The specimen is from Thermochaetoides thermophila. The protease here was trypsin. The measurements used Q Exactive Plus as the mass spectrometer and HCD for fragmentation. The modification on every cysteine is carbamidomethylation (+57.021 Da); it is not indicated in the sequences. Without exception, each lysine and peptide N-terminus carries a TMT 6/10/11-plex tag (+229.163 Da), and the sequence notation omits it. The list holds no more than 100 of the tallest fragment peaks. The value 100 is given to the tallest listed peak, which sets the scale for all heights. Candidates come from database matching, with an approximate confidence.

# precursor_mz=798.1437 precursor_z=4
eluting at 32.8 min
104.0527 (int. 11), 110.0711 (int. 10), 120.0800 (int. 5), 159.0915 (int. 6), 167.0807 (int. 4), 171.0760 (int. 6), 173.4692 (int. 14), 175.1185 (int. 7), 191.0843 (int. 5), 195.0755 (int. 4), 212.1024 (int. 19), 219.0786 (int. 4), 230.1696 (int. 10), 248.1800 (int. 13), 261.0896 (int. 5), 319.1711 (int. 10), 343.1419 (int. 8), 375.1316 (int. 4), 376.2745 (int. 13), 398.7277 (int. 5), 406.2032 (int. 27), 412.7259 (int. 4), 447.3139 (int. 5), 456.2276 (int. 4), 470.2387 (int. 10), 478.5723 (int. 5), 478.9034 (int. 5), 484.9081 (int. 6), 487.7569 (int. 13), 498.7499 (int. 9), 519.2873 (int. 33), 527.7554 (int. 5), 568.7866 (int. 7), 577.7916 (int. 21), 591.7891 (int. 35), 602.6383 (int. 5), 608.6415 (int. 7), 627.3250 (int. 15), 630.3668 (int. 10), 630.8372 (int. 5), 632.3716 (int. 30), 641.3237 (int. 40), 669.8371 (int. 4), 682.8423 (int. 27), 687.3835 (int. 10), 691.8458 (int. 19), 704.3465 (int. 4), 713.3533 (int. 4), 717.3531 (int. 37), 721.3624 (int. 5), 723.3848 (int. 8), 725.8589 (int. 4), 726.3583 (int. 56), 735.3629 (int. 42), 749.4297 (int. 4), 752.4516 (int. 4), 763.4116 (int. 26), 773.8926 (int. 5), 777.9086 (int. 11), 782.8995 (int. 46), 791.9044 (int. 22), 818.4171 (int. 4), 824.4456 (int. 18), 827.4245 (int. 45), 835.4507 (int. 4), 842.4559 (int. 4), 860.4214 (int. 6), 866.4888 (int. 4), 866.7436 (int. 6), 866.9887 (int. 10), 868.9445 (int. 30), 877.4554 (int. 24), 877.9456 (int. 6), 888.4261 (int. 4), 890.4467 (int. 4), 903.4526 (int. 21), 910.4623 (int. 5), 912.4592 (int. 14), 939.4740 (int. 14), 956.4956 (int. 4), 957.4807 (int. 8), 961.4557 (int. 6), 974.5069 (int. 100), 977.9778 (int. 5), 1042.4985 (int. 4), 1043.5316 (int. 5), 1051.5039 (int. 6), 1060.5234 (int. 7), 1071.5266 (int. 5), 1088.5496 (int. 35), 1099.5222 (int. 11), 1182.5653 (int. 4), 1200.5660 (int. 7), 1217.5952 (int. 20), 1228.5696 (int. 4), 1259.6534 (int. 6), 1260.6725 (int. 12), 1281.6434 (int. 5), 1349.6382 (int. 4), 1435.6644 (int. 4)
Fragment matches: 175.1185 y1, 319.1711 y3, 406.2032 y4, 519.2873 y5, 632.3716 y6, 763.4116 y7, 877.4554 y8, 974.5069 y9, 487.7569 y9²⁺, 1088.5496 y10, 1217.5952 y11, 1435.6644 y13, 630.3668 b4, 687.3835 b5, 824.4456 b6, 412.7259 b6²⁺, 939.4740 b7, 470.2387 b7²⁺, 498.7499 b8²⁺, 1182.5653 b9, 591.7891 b9²⁺, 1281.6434 b10, 641.3237 b10²⁺, 691.8458 b11²⁺, 735.3629 b12²⁺, 791.9044 b13²⁺, 827.4245 b14²⁺, 877.9456 b15²⁺, 1051.5039 b18²⁺, 860.4214 y8-NH3, 956.4956 y9-H2O, 957.4807 y9-NH3, 1071.5266 y10-NH3, 1200.5660 y11-NH3, 682.8423 b11-H2O²⁺, 726.3583 b12-H2O²⁺, 782.8995 b13-H2O²⁺, 818.4171 b14-H2O²⁺, 868.9445 b15-H2O²⁺, 912.4592 b16-H2O²⁺, 977.9778 b17-H2O²⁺, 1042.4985 b18-H2O²⁺, 1099.5222 b19-H2O²⁺, 191.0843 internal SM-CO, 212.1024 internal NP, 219.0786 internal SM, 261.0896 internal ME, 343.1419 internal PNM, 375.1316 internal MEN, 456.2276 internal PNML, 104.0527 Imm-M, 110.0711 Imm-H, 159.0915 Imm-W, 230.1696 intact tag
Peptide candidates:
  GTLEGHN(deam)GWVTSLATSMENPNMLLSGSR: high, 99%
Elemental formula: C132[13C]4H218N37[15N]O46S2
Precursor mass error: +0.7 ppm
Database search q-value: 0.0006
From protein: Putative guanine nucleotide-binding protein (CTHT_0047160, G0S9U0)
Taxon: Chaetomium thermophilum
Residues the ladder does not order: G1-E4, S16-M17, G26-S27